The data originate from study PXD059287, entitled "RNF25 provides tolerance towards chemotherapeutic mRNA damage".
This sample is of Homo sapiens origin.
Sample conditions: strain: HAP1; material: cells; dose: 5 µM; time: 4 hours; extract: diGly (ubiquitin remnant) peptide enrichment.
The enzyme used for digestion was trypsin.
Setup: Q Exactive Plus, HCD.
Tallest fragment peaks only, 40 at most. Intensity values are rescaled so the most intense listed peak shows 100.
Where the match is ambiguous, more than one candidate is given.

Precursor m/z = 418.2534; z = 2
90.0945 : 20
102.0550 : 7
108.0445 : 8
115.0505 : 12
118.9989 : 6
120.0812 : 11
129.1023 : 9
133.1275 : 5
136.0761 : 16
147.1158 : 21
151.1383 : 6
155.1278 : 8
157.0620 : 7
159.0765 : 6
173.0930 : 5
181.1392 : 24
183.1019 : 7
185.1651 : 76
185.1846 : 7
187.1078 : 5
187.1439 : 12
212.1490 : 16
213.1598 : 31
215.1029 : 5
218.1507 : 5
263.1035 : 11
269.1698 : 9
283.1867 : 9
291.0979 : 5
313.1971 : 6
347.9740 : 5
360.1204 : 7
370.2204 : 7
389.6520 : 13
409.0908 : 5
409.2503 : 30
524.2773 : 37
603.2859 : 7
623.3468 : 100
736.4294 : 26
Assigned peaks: 623.3468 = y5 | 185.1651 = a2 | 524.2773 = y4 | 213.1598 = b2 | 409.2503 = y3 | 736.4294 = y6 | 181.1392 = y1 | 102.0550 = immonium E | 187.1078 = int. VD-CO | 215.1029 = int. VD
Suggested sequence: VLVDVER[Label:13C(6)]
How sure: confident
Chemical formula: C30[13C]6H64N10O12
Monoisotopic mass: 834.4906 Da
Intensity explained: 56%
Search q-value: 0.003
Protein: U1 small nuclear ribonucleoprotein 70 kDa (SNRNP70, P08621)
Neutral mass: 834.492 Da
Order not fixed by the main ion series: V5-E6